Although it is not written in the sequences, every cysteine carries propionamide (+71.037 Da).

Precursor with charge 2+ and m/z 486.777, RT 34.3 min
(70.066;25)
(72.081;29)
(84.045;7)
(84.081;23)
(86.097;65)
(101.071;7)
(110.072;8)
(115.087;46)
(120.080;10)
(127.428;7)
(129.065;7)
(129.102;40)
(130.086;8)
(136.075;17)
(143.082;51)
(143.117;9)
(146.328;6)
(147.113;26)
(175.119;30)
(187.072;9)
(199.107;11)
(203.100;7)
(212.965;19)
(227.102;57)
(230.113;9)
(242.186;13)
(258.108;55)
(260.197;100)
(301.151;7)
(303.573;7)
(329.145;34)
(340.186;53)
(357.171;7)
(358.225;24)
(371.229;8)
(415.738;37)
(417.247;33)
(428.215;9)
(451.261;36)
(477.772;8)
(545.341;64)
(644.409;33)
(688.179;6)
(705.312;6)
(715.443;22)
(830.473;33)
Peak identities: 72.081 [imm. V]; 84.045 [imm. E-H2O]; 84.081 [imm. K-NH3]; 86.097 [imm. L/I]; 115.087 [a2+]; 143.082 [b2+]; 175.119 [y1+]; 187.072 [AD internal]; 230.113 [a3+]; 242.186 [KL internal]; 258.108 [b3+]; 301.151 [a4+]; 329.145 [b4+]; 358.225 [y6++]; 371.229 [KLE internal]; 415.738 [y7++]; 417.247 [y3+]; 428.215 [b5+]; 451.261 [y8++]; 477.772 [p-H2O++]; 545.341 [y4+]; 644.409 [y5+]; 715.443 [y6+]; 830.473 [y7+]
Proposed sequence: AADAVKLER
P(correct): 99%
Other contenders: none close
Formula: C41H73N13O14
Peptide ends: one end was not made by the enzyme

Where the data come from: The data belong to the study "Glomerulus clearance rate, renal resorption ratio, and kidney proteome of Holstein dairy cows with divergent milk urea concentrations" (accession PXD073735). Organism(s): Bos taurus. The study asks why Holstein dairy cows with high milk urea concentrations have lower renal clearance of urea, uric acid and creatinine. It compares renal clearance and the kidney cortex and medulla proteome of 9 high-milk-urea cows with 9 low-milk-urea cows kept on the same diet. Sample conditions: strain: German Holstein; material: kidney cortex and medulla; medium: total mixed ration, 15% crude protein. The peptides come from proteins digested with trypsin. The spectra were recorded on Q Exactive HF.